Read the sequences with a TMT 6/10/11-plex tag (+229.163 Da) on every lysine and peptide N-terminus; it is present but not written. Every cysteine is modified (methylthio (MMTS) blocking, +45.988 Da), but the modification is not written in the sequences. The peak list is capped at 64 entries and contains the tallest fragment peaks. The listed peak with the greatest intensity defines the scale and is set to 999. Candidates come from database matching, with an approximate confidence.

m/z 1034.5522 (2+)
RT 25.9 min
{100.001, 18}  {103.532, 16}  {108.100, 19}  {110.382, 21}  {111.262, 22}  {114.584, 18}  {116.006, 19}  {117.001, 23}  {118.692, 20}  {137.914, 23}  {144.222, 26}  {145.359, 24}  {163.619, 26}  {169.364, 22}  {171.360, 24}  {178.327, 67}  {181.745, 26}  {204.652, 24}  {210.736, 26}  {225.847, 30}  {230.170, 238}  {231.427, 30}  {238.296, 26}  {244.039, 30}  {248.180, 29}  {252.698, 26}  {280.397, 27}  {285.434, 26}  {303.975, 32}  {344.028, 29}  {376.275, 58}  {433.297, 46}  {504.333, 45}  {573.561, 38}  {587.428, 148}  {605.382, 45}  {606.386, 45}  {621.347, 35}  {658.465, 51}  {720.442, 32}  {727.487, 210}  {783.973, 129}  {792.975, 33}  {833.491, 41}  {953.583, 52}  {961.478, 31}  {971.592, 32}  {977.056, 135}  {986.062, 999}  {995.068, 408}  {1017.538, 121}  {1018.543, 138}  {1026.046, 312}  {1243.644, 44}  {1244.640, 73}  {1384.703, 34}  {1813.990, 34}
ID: KAS(+79.97)PEPEGETAGK (prob. 0.99)
Theoretical neutral mass: 2067.0858 Da
Mass error: +2.0 ppm
Intensity explained: 27%
Bonds covered: 8 of 12
Taxon: Mus musculus
Neutral mass: 2067.090 Da
Fragment assignments:
{100.001, 18}(unassigned)  {103.532, 16}(unassigned)  {108.100, 19}(unassigned)  {110.382, 21}(unassigned)  {111.262, 22}(unassigned)  {114.584, 18}(unassigned)  {116.006, 19}(unassigned)  {117.001, 23}(unassigned)  {118.692, 20}(unassigned)  {137.914, 23}(unassigned)  {144.222, 26}(unassigned)  {145.359, 24}(unassigned)  {163.619, 26}(unassigned)  {169.364, 22}(unassigned)  {171.360, 24}(unassigned)  {178.327, 67}(unassigned)  {181.745, 26}(unassigned)  {204.652, 24}(unassigned)  {210.736, 26}(unassigned)  {225.847, 30}(unassigned)  {230.170, 238}(tag ion)  {231.427, 30}(unassigned)  {238.296, 26}(unassigned)  {244.039, 30}(unassigned)  {248.180, 29}(unassigned)  {252.698, 26}(unassigned)  {280.397, 27}(unassigned)  {285.434, 26}(unassigned)  {303.975, 32}(unassigned)  {344.028, 29}(unassigned)  {376.275, 58}(y1)  {433.297, 46}(y2)  {504.333, 45}(y3)  {573.561, 38}(unassigned)  {587.428, 148}(b1)  {605.382, 45}(y4)  {606.386, 45}(unassigned)  {621.347, 35}(unassigned)  {658.465, 51}(b2)  {720.442, 32}(unassigned)  {727.487, 210}(b3-H3PO4)  {783.973, 129}(unassigned)  {792.975, 33}(unassigned)  {833.491, 41}(unassigned)  {953.583, 52}(b5-H3PO4)  {961.478, 31}(unassigned)  {971.592, 32}(unassigned)  {977.056, 135}(unassigned)  {986.062, 999}(unassigned)  {995.068, 408}(unassigned)  {1017.538, 121}(y8)  {1018.543, 138}(y8 iso1)  {1026.046, 312}(unassigned)  {1243.644, 44}(y10)  {1244.640, 73}(unassigned)  {1384.703, 34}(unassigned)  {1813.990, 34}(unassigned)

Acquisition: In terms of species, the sample is from Mus musculus. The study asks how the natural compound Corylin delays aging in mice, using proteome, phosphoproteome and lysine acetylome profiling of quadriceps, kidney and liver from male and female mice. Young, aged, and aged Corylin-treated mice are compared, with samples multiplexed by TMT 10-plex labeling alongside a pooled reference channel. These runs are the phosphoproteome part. Sample details: strain: C57BL/6J; material: quadriceps muscle; extract: TiO2 phosphopeptide enrichment (acetyl-lysine flow-through); sex: male; mixed groups: young, aged, aged + Corylin, pooled reference. enzyme=trypsin. Recorded on Orbitrap Fusion Lumos.